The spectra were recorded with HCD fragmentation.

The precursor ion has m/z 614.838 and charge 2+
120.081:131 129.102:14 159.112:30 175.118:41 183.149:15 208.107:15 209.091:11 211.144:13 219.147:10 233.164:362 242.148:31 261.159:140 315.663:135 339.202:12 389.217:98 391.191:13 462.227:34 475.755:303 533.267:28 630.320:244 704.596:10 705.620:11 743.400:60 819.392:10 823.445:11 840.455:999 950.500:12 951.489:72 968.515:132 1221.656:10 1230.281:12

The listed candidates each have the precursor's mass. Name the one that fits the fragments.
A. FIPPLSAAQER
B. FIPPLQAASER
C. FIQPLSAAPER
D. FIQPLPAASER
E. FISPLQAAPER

D: FIQPLPAASER.

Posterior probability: 99%
Peak assignments:
- 175.118: y1
- 391.191: y3
- 462.227: y4
- 533.267: y5
- 630.320: y6
- 315.663: y6++
- 743.400: y7
- 840.455: y8
- 968.515: y9
- 261.159: b2
- 389.217: b3
- 950.500: y9-H2O
- 951.489: y9-NH3
- 475.755: y9-H2O++
- 233.164: a2
- 183.149: internal-PL-CO
- 211.144: internal-PL
- 242.148: internal-IQ
- 339.202: internal-IQP
- 120.081: imm. F